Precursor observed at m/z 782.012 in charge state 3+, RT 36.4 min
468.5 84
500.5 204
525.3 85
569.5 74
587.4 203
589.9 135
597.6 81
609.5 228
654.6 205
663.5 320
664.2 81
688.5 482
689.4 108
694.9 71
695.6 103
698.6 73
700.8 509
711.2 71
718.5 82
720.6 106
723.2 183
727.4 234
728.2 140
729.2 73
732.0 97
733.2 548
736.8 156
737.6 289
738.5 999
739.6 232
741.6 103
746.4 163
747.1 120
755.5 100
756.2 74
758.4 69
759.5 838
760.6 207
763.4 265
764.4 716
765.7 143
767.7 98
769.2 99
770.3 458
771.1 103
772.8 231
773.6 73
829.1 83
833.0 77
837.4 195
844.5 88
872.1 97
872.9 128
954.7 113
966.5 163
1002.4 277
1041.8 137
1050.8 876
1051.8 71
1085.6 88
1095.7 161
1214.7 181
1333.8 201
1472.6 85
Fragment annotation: 500.5 is y4; 587.4 is y5 +S; 688.5 is y6 +T; 759.5 is y7 +A; 747.1 is y13^2; 833.0 is y15^2 +GD; 1002.4 is y18^2 +NSH; 1050.8 is y19^2 +P; 700.8 is y19^3; 733.2 is y20^3 +P; 737.6 is b7; 663.5 is b12^2; 1472.6 is b13 +F; 829.1 is b15^2 +IA; 1085.6 is b20^2; 569.5 is y5-H2O; 1041.8 is y19-H2O^2; 525.3 is b5-H2O; 589.9 is b11-H2O^2; 654.6 is b12-H2O^2; 966.5 is b9 or b18^2; 689.4 is y6 13C; 760.6 is y7 13C
Rank 1: FPPNSHGDNDDEFIATSSTHR (very strong, 99%)
Chemical formula: C99H142N30O37; Theoretical neutral mass: 2343.0152 Da; Matched intensity: 47%; Backbone bonds with an ion: 13 of 20; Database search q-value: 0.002; From protein: Protein SSD1 (SSD1, P24276); Residues: 237-257; Organism: Saccharomyces cerevisiae

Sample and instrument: Organism: Saccharomyces cerevisiae. The protease used was trypsin. Which instrument? LTQ Orbitrap. Low-resolution MS/MS; allow 0.5 m/z on fragment masses.